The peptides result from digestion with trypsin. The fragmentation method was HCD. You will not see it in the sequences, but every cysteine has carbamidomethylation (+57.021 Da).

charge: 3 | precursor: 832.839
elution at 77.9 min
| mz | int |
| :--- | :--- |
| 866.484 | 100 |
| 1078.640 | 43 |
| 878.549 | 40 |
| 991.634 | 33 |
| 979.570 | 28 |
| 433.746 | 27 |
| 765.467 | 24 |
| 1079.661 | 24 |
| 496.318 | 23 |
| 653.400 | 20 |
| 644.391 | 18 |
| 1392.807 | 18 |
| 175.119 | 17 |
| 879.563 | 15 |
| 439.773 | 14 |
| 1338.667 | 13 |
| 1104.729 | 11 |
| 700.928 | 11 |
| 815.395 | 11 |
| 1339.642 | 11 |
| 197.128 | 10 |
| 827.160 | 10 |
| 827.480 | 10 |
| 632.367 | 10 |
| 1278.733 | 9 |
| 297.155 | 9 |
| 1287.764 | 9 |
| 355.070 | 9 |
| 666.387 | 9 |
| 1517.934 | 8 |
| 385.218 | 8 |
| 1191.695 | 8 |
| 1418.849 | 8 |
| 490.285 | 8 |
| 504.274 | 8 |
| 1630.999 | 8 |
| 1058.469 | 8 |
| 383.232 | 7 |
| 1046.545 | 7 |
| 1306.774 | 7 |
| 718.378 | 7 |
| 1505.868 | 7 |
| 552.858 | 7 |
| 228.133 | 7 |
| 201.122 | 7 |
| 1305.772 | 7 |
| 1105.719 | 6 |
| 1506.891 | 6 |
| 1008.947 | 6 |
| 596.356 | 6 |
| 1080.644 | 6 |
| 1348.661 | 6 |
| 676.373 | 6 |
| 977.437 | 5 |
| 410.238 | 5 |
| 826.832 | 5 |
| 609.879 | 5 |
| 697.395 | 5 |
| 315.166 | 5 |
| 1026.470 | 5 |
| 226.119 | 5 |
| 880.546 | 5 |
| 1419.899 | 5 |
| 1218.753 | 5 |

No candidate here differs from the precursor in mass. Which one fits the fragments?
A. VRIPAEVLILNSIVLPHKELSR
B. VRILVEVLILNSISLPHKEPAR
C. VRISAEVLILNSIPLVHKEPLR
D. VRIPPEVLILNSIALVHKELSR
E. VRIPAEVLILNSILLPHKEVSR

A; VRIPAEVLILNSIVLPHKELSR. Matching the b and y ions to the spectrum gives 29 for A, 2 for B, 1 for C, 4 for D and 20 for E.

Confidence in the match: very strong, 99%
Fragment ions: 175.119 [y1], 504.274 [y4], 632.367 [y5], 385.218 [y6(2+)], 866.484 [y7], 433.746 [y7(2+)], 979.570 [y8], 490.285 [y8(2+)], 1078.640 [y9], 596.356 [y10(2+)], 1278.733 [y11], 1392.807 [y12], 1505.868 [y13], 666.387 [b6], 765.467 [b7], 383.232 [b7(2+)], 878.549 [b8], 439.773 [b8(2+)], 991.634 [b9], 496.318 [b9(2+)], 1104.729 [b10], 552.858 [b10(2+)], 1218.753 [b11], 609.879 [b11(2+)], 1305.772 [b12], 653.400 [b12(2+)], 1418.849 [b13], 1517.934 [b14], 1630.999 [b15], 1287.764 [b12-H2O], 644.391 [b12-H2O(2+)], 700.928 [b13-H2O(2+)], 826.832 [precursor-H2O(3+)], 827.160 [precursor-NH3(3+)], 201.122 [internal SI], 228.133 [internal LN], 297.155 [internal LNS-H2O], 315.166 [internal LNS], 1306.774 [b12 M+1]